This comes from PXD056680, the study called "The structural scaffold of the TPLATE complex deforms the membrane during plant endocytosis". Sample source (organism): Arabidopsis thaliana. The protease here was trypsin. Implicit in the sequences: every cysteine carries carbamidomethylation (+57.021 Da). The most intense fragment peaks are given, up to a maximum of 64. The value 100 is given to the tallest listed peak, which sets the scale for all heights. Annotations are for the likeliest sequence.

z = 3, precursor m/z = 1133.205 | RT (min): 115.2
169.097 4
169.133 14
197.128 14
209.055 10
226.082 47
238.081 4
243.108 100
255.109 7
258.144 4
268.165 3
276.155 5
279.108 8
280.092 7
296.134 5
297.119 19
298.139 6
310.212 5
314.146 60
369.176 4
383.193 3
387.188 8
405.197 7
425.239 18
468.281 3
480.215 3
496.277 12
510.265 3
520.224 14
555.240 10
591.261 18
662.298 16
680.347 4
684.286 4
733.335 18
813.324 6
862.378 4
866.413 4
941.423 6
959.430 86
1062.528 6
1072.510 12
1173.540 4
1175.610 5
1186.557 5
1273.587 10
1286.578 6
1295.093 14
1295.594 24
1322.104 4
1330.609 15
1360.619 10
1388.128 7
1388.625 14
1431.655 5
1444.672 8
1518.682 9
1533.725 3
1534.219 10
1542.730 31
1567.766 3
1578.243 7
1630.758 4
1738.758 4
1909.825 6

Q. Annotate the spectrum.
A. {"276.155": "y2+ +EK", "405.197": "y3+ +E", "520.224": "y4+ +D", "591.261": "y5+ +A", "296.134": "y5++", "662.298": "y6+ +A", "733.335": "y7+ +A", "862.378": "y8+ +E", "959.430": "y9+ +P", "480.215": "y9++", "1072.510": "y10+ +L", "1186.557": "y11+ +N", "1273.587": "y12+ +S", "1360.619": "y13+ +S", "1431.655": "y14+ +A", "1518.682": "y15+ +S", "1738.758": "y17+ +GY", "1909.825": "y19+ +GN", "1295.093": "y25++", "1330.609": "y26++ +A", "1388.128": "y27++ +D", "1444.672": "y28++ +L", "1542.730": "y30++ +PV", "1578.243": "y31++ +A", "243.108": "b2+ +NQ", "314.146": "b3+ +A", "510.265": "b5+ +PV", "258.144": "y2-H2O+", "387.188": "y3-H2O+", "941.423": "y9-H2O+", "1286.578": "y25-NH3++", "1322.104": "y26-NH3++", "1533.725": "y30-H2O++", "1534.219": "y30-NH3++", "226.082": "b2-NH3+", "297.119": "b3-NH3+", "169.097": "internal AP", "169.133": "internal PV-CO", "197.128": "internal PV", "268.165": "internal APV", "298.139": "internal PEA", "310.212": "internal PVL", "369.176": "internal PEAA", "425.239": "internal PVLD", "496.277": "internal PVLDA", "555.240": "internal PEAAAD", "680.347": "internal PFANHL", "1295.594": "y25++ isotope", "1388.625": "y27++ isotope"}

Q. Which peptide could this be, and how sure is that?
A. NQAPVLDAPFANHLGNGYSASSNLPEAAADEEK 0.99

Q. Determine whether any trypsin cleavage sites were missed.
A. None present.

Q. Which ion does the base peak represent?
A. You are looking at b2+ at m/z 243.108, which corresponds to the first 2 residues (NQ), charge 1+.

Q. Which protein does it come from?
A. Calcium-binding EF hand family protein (ATEH1, Q9LM78), residues 508 to 540 (other genes whose proteins hold it: 4).

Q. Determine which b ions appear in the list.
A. b2, b3 and b5.